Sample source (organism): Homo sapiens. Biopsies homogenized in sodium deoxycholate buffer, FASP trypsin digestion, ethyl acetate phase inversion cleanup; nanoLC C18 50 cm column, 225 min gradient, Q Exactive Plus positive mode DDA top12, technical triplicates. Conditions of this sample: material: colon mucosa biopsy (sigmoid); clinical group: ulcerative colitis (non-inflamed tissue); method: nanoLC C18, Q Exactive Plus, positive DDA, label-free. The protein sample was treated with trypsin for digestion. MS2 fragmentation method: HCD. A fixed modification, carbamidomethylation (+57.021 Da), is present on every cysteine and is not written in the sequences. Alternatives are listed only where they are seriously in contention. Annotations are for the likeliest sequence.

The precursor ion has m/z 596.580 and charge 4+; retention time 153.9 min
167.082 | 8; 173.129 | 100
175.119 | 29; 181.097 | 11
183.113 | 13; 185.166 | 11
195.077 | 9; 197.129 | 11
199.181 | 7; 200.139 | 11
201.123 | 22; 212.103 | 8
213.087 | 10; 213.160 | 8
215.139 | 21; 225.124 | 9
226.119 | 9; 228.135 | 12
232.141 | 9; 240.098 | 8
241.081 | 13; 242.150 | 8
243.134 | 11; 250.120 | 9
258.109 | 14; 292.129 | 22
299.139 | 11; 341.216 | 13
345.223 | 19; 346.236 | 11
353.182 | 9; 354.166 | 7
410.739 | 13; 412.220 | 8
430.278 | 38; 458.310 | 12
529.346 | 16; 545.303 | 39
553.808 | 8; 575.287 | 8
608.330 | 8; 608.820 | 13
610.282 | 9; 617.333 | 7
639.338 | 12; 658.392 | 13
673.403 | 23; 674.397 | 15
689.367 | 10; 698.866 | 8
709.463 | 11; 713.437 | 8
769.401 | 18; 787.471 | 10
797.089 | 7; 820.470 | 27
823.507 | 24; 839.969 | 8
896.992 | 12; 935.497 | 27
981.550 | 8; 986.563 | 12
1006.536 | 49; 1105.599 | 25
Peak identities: 175.119 [y1 +R], 430.278 [y4 +ALA], 545.303 [y5 +D], 673.403 [y6 +K], 820.470 [y7 +F], 410.739 [y7++], 935.497 [y8 +D], 1006.536 [y9 +A], 1105.599 [y10 +V], 617.333 [y11++ +Q], 698.866 [y12++ +Y], 709.463 [b7], 823.507 [b8 +N], 986.563 [b9 +Y], 608.330 [y11-H2O++], 608.820 [y11-NH3++], 412.220 [internal PSIN], 575.287 [internal PSINY]
Best hit: LGIKPSINYYQVADFKDALAR at M+1 (prob. 90%)
Mods: none; Formula: C110H172N28O31; Monoisotopic mass: 2381.2743 Da; Protein: Ribonuclease T2 (RNASET2, O00584); Observed mass: 2382.291 Da (M+1 peak)